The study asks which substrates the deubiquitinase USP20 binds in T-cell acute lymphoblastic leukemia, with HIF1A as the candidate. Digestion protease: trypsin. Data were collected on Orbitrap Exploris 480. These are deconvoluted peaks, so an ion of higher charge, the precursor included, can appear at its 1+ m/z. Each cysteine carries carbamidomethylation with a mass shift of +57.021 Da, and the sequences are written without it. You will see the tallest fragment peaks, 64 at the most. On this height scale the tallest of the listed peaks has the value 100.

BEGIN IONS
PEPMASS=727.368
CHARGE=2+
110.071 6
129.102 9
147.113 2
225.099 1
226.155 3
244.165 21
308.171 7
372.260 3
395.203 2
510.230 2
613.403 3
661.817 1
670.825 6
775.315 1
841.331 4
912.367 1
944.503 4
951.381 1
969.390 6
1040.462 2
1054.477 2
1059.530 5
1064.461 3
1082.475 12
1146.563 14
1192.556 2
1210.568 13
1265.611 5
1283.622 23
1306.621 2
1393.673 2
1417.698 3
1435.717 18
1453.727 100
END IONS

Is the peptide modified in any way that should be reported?
No, none.

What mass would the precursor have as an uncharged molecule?
Mass (neutral) 1452.721 Da, computed as (m/z − 1.00728) × 2.

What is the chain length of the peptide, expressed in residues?
Residue count: 13.

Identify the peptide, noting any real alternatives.
LGHSDSEDQLKPK, near certain, 99%

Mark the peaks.
- 1453.727: prec
- 1283.622: y11
- 244.165: y2
- 1146.563: y10
- 1210.568: b11
- 1082.475: b10
- 129.102: y1-H2O
- 308.171: b3
- 110.071: imm. H
- 969.390: b9
- 670.825: y12^2
- 1265.611: y11-H2O
- 1059.530: y9
- 841.331: b8
- 944.503: y8
- 226.155: y2-H2O
- 372.260: y3
- 1064.461: b10-H2O
- 613.403: y5
- 510.230: b5
- 395.203: b4
- 1192.556: b11-H2O
- 1054.477: a10
- 147.113: y1
- 661.817: y12-H2O^2
- 225.099: internal-HS
- 951.381: b9-H2O

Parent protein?
E3 ubiquitin-protein ligase HERC2 (HERC2, O95714), residues 4123 to 4135.

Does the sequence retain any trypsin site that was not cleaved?
No missed cleavages.

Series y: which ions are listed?
y1, y2, y3, y5, y8, y9, y10, y11 and y12.

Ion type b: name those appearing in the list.
b3, b4, b5, b8, b9, b10 and b11.